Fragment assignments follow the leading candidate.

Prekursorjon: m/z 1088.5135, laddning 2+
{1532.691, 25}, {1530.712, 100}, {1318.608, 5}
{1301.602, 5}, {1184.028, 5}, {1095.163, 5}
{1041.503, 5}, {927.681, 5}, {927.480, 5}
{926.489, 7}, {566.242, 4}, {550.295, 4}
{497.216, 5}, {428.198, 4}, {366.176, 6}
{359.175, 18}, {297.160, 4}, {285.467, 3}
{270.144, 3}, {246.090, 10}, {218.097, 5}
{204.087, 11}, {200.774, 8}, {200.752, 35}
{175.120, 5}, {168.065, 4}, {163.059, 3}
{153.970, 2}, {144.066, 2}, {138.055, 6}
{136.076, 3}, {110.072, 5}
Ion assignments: 175.120 (y1), 926.489 (y8), 1041.503 (y9), 1318.608 (y11), 1530.712 (y13), 246.090 (b2), 359.175 (b3), 1301.602 (y11-NH3), 428.198 (b4-H2O), 218.097 (a2), 136.076 (imm(Y))
Interpretation: NMLSSIPDNYDSTYLSLSR
Assignment confidence: high, 90%
Modifications: none; Theoretical neutral mass: 2175.0154 Da; Error: -1.4 ppm; Explained intensity: 53%; Backbone bonds with an ion: 7 of 18; Species: Apis mellifera

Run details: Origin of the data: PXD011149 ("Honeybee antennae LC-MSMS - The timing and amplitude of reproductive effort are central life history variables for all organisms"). Sample source (organism): Apis mellifera. Digestion was done with trypsin. Instrument of acquisition: Q Exactive.